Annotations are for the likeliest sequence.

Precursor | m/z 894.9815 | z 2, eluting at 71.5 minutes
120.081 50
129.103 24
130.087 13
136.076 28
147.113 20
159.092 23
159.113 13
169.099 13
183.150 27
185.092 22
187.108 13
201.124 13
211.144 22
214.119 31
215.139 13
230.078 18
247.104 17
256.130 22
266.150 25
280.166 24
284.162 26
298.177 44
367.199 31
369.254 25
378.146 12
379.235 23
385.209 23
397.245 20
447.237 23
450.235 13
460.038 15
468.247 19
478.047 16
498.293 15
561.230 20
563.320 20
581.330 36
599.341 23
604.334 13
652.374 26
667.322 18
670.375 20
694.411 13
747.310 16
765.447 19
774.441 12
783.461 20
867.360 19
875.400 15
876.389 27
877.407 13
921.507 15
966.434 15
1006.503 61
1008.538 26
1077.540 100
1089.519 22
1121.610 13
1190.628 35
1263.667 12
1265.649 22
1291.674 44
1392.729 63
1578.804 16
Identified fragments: {"y1 +K": 147.113, "y3 +NW": 447.237, "y5 +GY": 667.322, "y8 +IPE": 1006.503, "y9 +A": 1077.540, "y10 +I": 1190.628, "y11 +T": 1291.674, "y12 +T": 1392.729, "b2 +LP": 211.144, "b3 +S": 298.177, "b4 +V": 397.245, "b5 +T": 498.293, "b6 +T": 599.341, "b8 +IA": 783.461, "y1-H2O": 129.103, "y1-NH3": 130.087, "y7-H2O": 875.400, "y7-NH3": 876.389, "b3-H2O": 280.166, "b4-H2O": 379.235, "b6-H2O": 581.330, "b7-H2O": 694.411, "b8-H2O": 765.447, "a2": 183.150, "int SV-CO": 159.113, "int SV-H2O": 169.099, "int PS": 185.092, "int SV": 187.108, "int VT": 201.124, "int TI": 215.139, "int PSV-H2O": 266.150, "int PSV": 284.162, "int PSVT": 385.209, "int PEGYN": 561.230, "int PEGYNW": 747.310, "Imm-Y": 136.076, "Imm-W": 159.092}
Peptide: LPSVTTIAIPEGYNWK
ID confidence: confident
Mods: none | Intensity explained: 65% | Backbone bonds with an ion: 10 of 15 | Neutral mass: 1787.948 Da | Order taken from the database: L1-P2, I9-E11, G12-Y13, N14-W15

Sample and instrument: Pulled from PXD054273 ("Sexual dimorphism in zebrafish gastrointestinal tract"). The biological source of the sample is Danio rerio. Conditions of this sample: material: gastrointestinal tract. The protease here was trypsin. The measurements used Q Exactive HF as the mass spectrometer and HCD for fragmentation.